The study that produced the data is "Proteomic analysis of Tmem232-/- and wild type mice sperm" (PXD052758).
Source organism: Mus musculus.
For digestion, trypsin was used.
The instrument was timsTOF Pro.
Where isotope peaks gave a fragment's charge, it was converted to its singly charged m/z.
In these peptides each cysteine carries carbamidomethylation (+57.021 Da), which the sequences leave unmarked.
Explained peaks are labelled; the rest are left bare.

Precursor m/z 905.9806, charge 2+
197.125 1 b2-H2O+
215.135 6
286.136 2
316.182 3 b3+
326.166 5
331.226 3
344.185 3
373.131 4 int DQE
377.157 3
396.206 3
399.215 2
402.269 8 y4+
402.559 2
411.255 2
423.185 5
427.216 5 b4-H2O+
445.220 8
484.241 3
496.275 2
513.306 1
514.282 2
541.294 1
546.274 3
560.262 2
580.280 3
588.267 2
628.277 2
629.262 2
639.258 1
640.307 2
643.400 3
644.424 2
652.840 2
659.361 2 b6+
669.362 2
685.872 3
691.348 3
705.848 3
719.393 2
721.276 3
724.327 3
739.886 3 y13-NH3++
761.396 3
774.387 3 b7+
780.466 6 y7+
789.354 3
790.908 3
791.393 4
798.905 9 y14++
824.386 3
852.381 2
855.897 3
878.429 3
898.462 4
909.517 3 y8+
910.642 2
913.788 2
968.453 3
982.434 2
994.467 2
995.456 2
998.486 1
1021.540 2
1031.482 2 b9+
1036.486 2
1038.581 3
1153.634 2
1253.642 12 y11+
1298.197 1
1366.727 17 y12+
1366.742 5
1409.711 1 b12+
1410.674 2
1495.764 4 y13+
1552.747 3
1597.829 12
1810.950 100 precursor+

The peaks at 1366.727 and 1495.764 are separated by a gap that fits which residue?
Spacing 129.037 -> glutamate (E), residue mass 129.043.

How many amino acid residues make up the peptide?
Length: 16 residues.

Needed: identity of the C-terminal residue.
Lysine (K)

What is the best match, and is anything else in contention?
TLTEITDQEHQIAALK - 99%

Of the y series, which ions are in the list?
y4, y7, y8, y11, y12, y13 and y14.

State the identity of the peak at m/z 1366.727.
The peak at m/z 1366.727 is y12+: the last 12 residues (ITDQEHQIAALK), charge 1+.

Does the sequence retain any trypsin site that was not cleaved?
Zero.